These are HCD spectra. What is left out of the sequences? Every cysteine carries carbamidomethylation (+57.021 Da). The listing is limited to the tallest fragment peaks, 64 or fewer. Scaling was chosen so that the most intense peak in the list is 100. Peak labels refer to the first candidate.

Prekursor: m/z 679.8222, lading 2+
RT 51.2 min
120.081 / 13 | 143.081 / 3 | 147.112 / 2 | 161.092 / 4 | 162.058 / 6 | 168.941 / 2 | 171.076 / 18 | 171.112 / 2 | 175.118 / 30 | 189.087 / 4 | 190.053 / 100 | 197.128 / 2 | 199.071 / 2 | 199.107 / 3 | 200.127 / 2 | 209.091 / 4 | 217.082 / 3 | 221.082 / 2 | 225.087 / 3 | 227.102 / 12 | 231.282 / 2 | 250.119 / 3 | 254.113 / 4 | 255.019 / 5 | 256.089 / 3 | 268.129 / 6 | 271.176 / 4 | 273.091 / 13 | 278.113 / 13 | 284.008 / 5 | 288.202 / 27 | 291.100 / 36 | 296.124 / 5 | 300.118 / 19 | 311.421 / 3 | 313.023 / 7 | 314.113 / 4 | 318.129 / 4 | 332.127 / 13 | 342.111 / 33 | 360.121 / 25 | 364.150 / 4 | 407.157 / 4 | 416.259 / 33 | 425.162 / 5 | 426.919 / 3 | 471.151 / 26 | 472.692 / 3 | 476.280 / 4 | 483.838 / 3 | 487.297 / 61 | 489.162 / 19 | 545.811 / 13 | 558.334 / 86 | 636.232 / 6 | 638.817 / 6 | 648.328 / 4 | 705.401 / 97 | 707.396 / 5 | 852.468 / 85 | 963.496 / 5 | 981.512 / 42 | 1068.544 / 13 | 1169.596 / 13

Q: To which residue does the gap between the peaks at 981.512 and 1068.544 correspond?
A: gap=87.032; residue=serine (S); residue mass=87.032

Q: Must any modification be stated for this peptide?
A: Yes, record acetylation on the N-terminus and oxidation on M1.

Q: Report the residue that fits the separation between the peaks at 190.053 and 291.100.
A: gap=101.047; residue=threonine (T); residue mass=101.048

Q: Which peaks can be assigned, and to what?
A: y1 (175.118), y2 (288.202), y3 (416.259), y4 (487.297), y5 (558.334), y6 (705.401), y7 (852.468), y8 (981.512), y9 (1068.544), y10 (1169.596), b1 (190.053), b2 (291.100), y2-NH3 (271.176), y8-H2O (963.496), b2-CH4SO (227.102), b2-H2O (273.091), b3-H2O (360.121), b4-H2O (489.162), b5-H2O (636.232), a1 (162.058), int(AA) (143.081), int(TS-CO) (161.092), int(TS-H2O) (171.076), int(TS) (189.087), int(SE-H2O) (199.071), int(SE) (217.082), int(TSE-H2O) (300.118), int(TSE) (318.129), int(SEF) (364.150), Imm-F (120.081)

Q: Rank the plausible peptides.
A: (+42.01)-M(+15.99)TSEFFAAQLR, almost certain, 99%

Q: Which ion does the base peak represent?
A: mz=190.053; ion=b1; description=the first residue (M), charge 1+

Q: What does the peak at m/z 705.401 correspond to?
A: m/z 705.401 is identified as y6, representing the last 6 residues (FAAQLR), charge 1+.